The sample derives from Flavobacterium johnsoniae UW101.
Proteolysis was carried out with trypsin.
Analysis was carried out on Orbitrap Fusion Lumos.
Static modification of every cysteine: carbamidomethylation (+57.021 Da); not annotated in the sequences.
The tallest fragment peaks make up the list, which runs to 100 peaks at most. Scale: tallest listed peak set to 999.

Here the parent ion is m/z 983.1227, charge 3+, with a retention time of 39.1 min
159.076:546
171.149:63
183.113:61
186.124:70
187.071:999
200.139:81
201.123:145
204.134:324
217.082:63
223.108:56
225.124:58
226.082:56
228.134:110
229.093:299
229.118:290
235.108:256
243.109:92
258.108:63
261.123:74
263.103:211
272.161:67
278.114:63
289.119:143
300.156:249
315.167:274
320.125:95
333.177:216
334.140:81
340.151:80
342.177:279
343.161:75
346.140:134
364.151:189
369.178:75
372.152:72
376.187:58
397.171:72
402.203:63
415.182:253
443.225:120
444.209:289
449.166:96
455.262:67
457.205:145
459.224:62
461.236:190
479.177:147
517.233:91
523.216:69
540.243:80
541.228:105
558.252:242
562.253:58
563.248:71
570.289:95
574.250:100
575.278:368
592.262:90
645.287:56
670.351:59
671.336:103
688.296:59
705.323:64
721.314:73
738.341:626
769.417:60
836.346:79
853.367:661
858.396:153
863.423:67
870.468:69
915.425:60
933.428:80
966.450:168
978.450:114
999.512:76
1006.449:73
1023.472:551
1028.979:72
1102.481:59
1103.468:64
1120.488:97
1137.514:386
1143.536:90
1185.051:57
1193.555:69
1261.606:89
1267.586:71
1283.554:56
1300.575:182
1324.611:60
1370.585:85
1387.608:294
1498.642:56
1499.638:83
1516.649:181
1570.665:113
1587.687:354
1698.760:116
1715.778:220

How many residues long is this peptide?
Peptide length = 26 residues.

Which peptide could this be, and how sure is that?
GELDFTDINNIKAESYNGLDYNQEGK (prob. 99%)

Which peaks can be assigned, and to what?
159.076 [a2]; 186.124 [y2-H2O]; 187.071 [b2]; 200.139 [int(KA)]; 201.123 [int(LD-CO)]; 204.134 [y2]; 217.082 [int(TD)]; 228.134 [int(IN)]; 229.093 [int(NN)]; 229.118 [int(LD)]; 235.108 [int(DF-CO)]; 243.109 [int(NQ)]; 258.108 [int(QE)]; 263.103 [int(DF)]; 272.161 [a3]; 278.114 [int(YN)]; 300.156 [b3]; 315.167 [y3-H2O]; 333.177 [y3]; 342.177 [int(INN)]; 343.161 [int(DIN)]; 346.140 [int(DFT-H2O)]; 364.151 [int(DFT)]; 372.152 [int(NQE)]; 376.187 [int(LDF)]; 397.171 [b4-H2O]; 415.182 [b4]; 443.225 [y4-H2O]; 444.209 [y4-NH3]; 455.262 [int(INNI)]; 457.205 [int(DINN)]; 461.236 [y4]; 479.177 [int(DFTD)]; 558.252 [y5-NH3]; 562.253 [b5]; 575.278 [y5]; 645.287 [b6-H2O]; 721.314 [y6-NH3]; 738.341 [y6]; 836.346 [y7-NH3]; 853.367 [y7]; 858.396 [y15++]; 966.450 [y8]; 1006.449 [y9-NH3]; 1023.472 [y9]; 1028.979 [y18++]; 1120.488 [y10-NH3]; 1137.514 [y10]; 1185.051 [y21-NH3++]; 1193.555 [y21++]; 1283.554 [y11-NH3]; 1300.575 [y11]; 1324.611 [y23++]; 1370.585 [y12-NH3]; 1387.608 [y12]; 1498.642 [y13-H2O]; 1499.638 [y13-NH3]; 1516.649 [y13]; 1570.665 [y14-NH3]; 1587.687 [y14]; 1698.760 [y15-NH3]; 1715.778 [y15]

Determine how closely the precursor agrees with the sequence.
By calculation the m/z is 983.1246, which means an error of -1.9 ppm.

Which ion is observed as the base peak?
That peak, m/z 187.071, is b2: the first 2 residues (GE), charge 1+.

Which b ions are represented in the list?
b2, b3, b4 and b5.

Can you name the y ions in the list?
y2, y3, y4, y5, y6, y7, y8, y9, y10, y11, y12, y13, y14, y15, y18, y21 and y23.